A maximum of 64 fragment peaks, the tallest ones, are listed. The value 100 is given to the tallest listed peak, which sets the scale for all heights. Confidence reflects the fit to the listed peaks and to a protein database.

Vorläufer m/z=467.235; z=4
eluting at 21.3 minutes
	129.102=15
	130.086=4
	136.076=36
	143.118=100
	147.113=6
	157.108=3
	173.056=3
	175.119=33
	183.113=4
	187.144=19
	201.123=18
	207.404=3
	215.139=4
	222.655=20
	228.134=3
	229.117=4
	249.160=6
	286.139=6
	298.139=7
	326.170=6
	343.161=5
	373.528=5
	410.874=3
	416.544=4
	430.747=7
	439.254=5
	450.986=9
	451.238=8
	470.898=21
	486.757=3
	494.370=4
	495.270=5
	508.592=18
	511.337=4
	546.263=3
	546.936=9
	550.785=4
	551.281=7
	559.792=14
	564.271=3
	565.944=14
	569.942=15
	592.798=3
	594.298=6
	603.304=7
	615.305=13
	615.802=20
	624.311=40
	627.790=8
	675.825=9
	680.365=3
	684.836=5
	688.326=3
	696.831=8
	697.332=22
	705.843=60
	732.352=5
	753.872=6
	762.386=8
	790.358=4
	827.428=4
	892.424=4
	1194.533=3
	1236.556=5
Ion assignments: 143.118 (a1+), 705.843 (y10++), 624.311 (y9++), 136.076 (Y immonium), 175.119 (y1+), 697.332 (y10-NH3++), 470.898 (y10+++), 615.802 (y9-NH3++), 222.655 (y3++), 508.592 (y11+++), 201.123 (internal DL-CO), 565.944 (y13+++), 559.792 (y8++), 615.305 (y9-H2O++), 546.936 (y12+++), 696.831 (y10-H2O++), 762.386 (y11++), 551.281 (y8-NH3++), 430.747 (y6++), 286.139 (internal GDL), 753.872 (y11-NH3++), 495.270 (y7++), 343.161 (b3+), 373.528 (y8+++), 550.785 (y8-H2O++), 416.544 (y9+++), 229.117 (internal DL), 486.757 (y7-NH3++), 228.134 (b2+), 157.108 (y1-H2O+), 173.056 (internal GD)
What it could be:
1. [Carbamidomethyl]-LGDLYEEEMRELRR - probable
Chemical formula: C78H128N24O27S; Calculated monoisotopic mass: 1864.9101 Da; Share of listed intensity explained: 72%; Species: Homo sapiens; Residues whose order the peaks leave open: M9-E11, L12-R13

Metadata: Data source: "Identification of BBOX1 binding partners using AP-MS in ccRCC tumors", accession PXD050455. Source species: Homo sapiens. Enzyme: trypsin. Instrument = Q Exactive HF; fragmentation = HCD.